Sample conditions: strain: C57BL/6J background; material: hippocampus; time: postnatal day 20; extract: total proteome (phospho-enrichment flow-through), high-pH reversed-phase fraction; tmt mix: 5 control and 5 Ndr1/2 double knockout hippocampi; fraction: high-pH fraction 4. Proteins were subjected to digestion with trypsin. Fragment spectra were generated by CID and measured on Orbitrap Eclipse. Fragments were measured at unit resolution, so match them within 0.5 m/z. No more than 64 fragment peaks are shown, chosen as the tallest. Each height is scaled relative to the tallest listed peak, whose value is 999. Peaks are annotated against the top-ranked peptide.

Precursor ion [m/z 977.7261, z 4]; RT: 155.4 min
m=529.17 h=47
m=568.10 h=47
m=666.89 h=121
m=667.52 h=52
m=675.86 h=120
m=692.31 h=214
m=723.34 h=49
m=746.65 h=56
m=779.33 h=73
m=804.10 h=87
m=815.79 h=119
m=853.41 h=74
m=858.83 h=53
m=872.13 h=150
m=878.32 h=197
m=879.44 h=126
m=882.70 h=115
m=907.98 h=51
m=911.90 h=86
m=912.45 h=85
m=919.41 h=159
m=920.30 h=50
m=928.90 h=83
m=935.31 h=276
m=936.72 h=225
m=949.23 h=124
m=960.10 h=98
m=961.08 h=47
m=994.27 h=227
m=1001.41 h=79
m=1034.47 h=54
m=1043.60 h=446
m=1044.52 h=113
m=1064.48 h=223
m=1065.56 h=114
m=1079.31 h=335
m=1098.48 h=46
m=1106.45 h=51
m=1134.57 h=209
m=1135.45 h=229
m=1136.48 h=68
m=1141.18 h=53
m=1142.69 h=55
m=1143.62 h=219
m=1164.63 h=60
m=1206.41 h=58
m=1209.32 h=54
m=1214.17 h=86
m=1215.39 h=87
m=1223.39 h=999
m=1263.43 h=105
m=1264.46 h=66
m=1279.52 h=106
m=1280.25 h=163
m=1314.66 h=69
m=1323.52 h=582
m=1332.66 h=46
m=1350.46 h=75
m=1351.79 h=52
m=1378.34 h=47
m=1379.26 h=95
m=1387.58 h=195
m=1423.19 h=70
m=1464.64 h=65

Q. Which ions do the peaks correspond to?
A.
mz,ion
1223.39,y20++
1323.52,y22++
1043.60,y17++
1079.31,y18++
935.31,b6
1135.45,b8
994.27,y16++
936.72,y15++
1064.48,b7
692.31,b4
878.32,b5
1387.58,y23++
872.13,y14++
879.44,b5 13C
675.86,b10++
815.79,y20+++
882.70,y22+++
1065.56,b7 13C
1279.52,y21++
1263.43,b9
1214.17,y20-H2O++
911.90,b14++
1350.46,b10
779.33,y6
1136.48,b8 13C
1264.46,b9 13C
1034.47,y17-H2O++
1106.45,y9
529.17,b3

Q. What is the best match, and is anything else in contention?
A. [TMT6plex]-LEGYWGEAQSLC[Carbamidomethyl]QAVDEHLRETQAQYQALER, probability 99%